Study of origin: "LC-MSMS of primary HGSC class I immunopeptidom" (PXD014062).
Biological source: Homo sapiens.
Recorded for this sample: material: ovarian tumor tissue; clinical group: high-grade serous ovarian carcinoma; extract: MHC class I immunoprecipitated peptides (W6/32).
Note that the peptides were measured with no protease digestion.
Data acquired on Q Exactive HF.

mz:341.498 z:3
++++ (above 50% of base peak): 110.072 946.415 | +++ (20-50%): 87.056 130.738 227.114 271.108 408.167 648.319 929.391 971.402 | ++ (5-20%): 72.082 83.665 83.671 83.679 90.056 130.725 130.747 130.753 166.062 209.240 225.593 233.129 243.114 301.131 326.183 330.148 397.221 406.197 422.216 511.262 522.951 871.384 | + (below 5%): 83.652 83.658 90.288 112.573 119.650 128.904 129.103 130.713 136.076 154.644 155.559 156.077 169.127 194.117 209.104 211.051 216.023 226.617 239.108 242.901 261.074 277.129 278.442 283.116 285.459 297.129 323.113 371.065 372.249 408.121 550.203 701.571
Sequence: NPYHNAVHA
Probability: 99%
Modifications: none | Calculated monoisotopic mass: 1021.4730 Da | Bond coverage: 7 of 8 | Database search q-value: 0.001
Assigned peaks:
* 72.082 = immonium V
* 87.056 = a1
* 90.056 = y1
* 110.072 = immonium H
* 136.076 = immonium Y
* 209.104 = y2-H2O
* 227.114 = y2
* 301.131 = internal-YH
* 326.183 = y3
* 397.221 = y4
* 406.197 = y7++
* 422.216 = internal-HNAV
* 511.262 = y5
* 648.319 = y6